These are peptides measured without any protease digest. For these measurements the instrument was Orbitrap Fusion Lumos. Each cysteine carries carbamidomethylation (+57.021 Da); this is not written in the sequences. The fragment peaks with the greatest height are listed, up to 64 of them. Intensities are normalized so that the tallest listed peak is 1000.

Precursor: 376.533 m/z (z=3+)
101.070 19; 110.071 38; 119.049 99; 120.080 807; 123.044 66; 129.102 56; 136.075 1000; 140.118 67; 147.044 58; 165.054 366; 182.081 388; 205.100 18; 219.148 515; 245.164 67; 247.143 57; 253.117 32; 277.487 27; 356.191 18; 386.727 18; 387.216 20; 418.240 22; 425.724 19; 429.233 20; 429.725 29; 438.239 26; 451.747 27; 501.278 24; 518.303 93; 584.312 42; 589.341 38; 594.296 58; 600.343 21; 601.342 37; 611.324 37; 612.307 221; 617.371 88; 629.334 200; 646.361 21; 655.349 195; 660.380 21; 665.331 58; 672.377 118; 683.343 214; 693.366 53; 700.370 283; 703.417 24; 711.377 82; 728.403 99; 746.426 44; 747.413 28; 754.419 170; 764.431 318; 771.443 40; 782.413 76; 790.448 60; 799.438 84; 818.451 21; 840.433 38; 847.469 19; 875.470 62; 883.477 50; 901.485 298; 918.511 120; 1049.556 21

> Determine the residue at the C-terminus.
Y = tyrosine.

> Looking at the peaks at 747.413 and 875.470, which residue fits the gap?
Gap of 128.057 observed, consistent with residue mass 128.059 for glutamine (Q).

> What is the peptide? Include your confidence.
#1 FVKRESQAY [99%]

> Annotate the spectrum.
101.070 imm Q | 120.080 imm F | 136.075 imm Y | 182.081 y1 | 219.148 a2 | 247.143 b2 | 253.117 y2 | 429.233 b7-18^2 | 429.725 b7-17^2 | 438.239 b7^2 | 501.278 int(KRES) | 660.380 b5 | 747.413 b6 | 875.470 b7

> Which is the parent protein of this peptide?
Secernin-2 (SCRN2, Q96FV2, Homo sapiens), residues 416 to 424.

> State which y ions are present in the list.
y1 and y2.